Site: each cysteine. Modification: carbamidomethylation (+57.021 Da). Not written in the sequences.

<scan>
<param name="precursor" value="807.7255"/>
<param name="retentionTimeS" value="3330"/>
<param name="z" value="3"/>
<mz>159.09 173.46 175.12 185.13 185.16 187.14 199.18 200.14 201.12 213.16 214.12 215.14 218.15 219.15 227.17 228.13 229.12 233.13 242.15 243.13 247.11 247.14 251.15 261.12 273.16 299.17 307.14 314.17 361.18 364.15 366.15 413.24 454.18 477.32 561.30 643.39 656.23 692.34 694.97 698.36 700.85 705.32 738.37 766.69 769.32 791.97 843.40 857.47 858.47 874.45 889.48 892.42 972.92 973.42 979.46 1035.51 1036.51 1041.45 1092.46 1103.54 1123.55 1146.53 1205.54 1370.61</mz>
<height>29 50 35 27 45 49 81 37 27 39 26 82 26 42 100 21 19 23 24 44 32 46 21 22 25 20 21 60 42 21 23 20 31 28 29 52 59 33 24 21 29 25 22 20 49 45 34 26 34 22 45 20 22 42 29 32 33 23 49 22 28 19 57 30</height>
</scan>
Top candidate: IIIHGFIDKGEENWLSDM[Oxidation]CK, fairly high
Modifications: oxidation on M18 | Chemical formula: C107H165N27O33S2 | Calculated monoisotopic mass: 2420.1505 Da | Matched intensity: 24% | Backbone bonds with an ion: 7 of 19 | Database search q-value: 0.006
Assignments: [(227.17, "b2"), (199.18, "a2"), (656.23, "y5"), (769.32, "y6"), (973.42, "y16 2+ isotope"), (454.18, "y3"), (159.09, "W immonium"), (477.32, "b4"), (705.32, "y6-CH4SO"), (1041.45, "y17 2+"), (972.92, "y16 2+"), (874.45, "b15-H2O 2+"), (307.14, "y2")]

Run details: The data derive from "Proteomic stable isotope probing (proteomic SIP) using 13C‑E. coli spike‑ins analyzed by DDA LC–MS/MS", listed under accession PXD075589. Digestion was done with trypsin. Setup: Orbitrap Fusion, HCD.